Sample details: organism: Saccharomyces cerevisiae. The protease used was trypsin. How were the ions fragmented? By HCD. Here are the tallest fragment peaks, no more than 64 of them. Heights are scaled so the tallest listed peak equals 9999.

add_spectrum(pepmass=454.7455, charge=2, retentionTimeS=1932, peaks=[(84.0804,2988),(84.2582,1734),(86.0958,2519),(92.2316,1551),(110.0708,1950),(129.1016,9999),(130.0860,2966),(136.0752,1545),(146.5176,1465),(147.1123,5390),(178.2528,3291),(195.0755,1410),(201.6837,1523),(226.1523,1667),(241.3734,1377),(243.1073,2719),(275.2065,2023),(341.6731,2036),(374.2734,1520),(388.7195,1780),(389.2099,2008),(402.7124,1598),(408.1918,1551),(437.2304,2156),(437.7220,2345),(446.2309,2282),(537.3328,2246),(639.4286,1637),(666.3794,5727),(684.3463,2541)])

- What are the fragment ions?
  y1 +K at 147.1123 | y2 +K at 275.2065 | y3 +V at 374.2734 | y4 +Y at 537.3328 | y5 +E at 666.3794 | b2 +NQ at 243.1073 | y1-H2O at 129.1016 | y1-NH3 at 130.0860 | y6-H2O++ at 388.7195 | y6-NH3++ at 389.2099 | p-NH3++ at 446.2309 | imm. K-NH3 at 84.0804 | imm. Y at 136.0752

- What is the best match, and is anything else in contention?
  NQEYVKK
Assignment confidence: high